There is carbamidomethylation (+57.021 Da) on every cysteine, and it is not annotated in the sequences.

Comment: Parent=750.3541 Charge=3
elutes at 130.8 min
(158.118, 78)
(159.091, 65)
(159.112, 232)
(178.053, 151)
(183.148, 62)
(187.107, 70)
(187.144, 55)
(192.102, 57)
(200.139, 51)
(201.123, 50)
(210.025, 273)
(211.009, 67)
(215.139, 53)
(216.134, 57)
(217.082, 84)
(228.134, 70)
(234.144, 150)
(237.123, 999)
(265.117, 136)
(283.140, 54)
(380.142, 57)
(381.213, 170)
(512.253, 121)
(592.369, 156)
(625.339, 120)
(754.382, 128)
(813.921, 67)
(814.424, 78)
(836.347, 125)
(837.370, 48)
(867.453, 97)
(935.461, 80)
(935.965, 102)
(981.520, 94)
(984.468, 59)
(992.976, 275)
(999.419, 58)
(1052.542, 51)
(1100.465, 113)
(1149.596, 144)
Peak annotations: 234.144 y2 +SK | 381.213 y3 +F | 512.253 y4 +M | 625.339 y5 +L | 754.382 y6 +E | 867.453 y7 +L | 981.520 y8 +N | 1052.542 y9 +A | 1149.596 y10 +P | 813.921 y14^2+ | 935.461 y16^2+ +NE | 992.976 y17^2+ +D | 265.117 b2 +TY | 380.142 b3 +D | 836.347 b7 | 999.419 b8 +Y | 1100.465 b9 +T | 216.134 y2-H2O | 984.468 y17-NH3^2+ | 237.123 a2 | 200.139 int NL-CO | 228.134 int NL | 283.140 int PAN | 814.424 y14^2+ iso1 | 935.965 y16^2+ iso1
Likeliest peptide: TYDNEGRYTPANLELMFSK
Match probability: 0.99
Alternative assignments: none
Elemental formula: C99H149N25O33S | Error: -2.9 ppm | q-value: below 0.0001 | Residues the ladder does not order: T1-Y2, N4-E5, G6-R7, S18-K19

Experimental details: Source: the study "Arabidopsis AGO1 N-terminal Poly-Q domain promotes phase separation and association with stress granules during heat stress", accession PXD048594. The sample is from Arabidopsis thaliana. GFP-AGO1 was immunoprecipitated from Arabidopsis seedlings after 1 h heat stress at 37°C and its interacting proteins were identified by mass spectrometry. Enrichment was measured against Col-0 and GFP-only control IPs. The protein sample was treated with trypsin for digestion. The instrument used was Q Exactive Plus.